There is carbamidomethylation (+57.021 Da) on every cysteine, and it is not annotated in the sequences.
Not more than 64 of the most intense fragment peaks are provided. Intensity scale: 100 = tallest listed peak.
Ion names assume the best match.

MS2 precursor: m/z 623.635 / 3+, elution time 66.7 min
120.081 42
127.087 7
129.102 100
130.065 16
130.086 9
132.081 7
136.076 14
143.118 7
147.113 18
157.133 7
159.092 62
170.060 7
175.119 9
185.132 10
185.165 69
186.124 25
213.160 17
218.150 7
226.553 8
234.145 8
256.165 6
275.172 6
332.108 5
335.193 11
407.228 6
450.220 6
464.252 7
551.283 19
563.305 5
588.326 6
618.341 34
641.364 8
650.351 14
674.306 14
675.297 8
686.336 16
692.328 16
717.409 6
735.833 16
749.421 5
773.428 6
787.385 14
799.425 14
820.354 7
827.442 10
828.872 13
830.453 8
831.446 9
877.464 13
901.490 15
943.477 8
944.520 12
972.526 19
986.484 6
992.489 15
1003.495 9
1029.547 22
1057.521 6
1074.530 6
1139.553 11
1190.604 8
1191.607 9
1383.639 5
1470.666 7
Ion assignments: 147.113 y1; 234.145 y2; 335.193 y3; 450.220 y4; 563.305 y5; 877.464 y8; 992.489 y9; 1139.553 y10; 1383.639 y12; 1470.666 y13; 735.833 y13++; 828.872 y14++; 213.160 b2; 129.102 y1-H2O; 130.086 y1-NH3; 820.354 y14-NH3++; 185.165 a2; 332.108 internal SDE; 120.081 Imm-F
Call: LVWSDEFDGKELDTSK (99%)
PTMs: none
Molecular formula: C83H125N19O30
Monoisotopic mass: 1867.8840 Da
Explained intensity: 41%
Cleavages seen: 11 of 15
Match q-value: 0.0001
Precursor neutral mass: 1867.883 Da
Order not shown by the fragments: L1-V2, D5-E6, G9-E11

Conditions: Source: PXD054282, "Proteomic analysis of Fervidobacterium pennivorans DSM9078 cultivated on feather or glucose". This sample is of Fervidobacterium pennivorans DSM 9078 origin. Conditions of this sample: strain: DSM 9078; genome: CP003260. Digestion enzyme: trypsin. Spectrometer: Orbitrap Exploris 480.